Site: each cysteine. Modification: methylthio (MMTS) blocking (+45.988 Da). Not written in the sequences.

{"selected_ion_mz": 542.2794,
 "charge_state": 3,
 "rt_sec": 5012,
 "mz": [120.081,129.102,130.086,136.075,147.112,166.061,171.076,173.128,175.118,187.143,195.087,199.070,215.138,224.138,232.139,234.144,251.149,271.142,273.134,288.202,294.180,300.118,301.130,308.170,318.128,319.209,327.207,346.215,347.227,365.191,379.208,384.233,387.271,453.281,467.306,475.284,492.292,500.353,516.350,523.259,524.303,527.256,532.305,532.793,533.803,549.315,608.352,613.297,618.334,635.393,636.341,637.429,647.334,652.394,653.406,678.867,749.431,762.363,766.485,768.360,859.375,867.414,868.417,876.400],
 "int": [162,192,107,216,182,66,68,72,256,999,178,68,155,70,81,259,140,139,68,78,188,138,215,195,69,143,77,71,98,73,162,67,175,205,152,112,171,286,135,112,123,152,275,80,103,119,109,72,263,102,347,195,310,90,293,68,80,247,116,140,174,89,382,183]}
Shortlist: {"GHLALGSLNDN(deam)GGAISK": "99%"}
Modifications: deamidation on N11 | Formula: C68H113N21O25 | Monoisotopic mass: 1623.8216 Da | Source protein: Uridine permease (FUI1, P38196) | Position in protein: 309-325
Assignments: 129.102 (y1-18); 130.086 (y1-17); 147.112 (y1); 195.087 (b2); 234.144 (y2); 308.170 (b3); 347.227 (y3); 379.208 (b4); 475.284 (y5); 492.292 (b5); 532.305 (y6); 549.315 (b6); 608.352 (a7); 618.334 (b7-18); 636.341 (b7); 647.334 (y7); 749.431 (b8); 762.363 (y8); 859.375 (y9-17); 876.400 (y9)

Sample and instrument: Sample organism: Saccharomyces cerevisiae. Sample conditions: material: whole cell lysate, affinity pulldown eluate; medium: YPD; time: mid-exponential phase. Protease: trypsin. What were the spectra measured on? Q Exactive.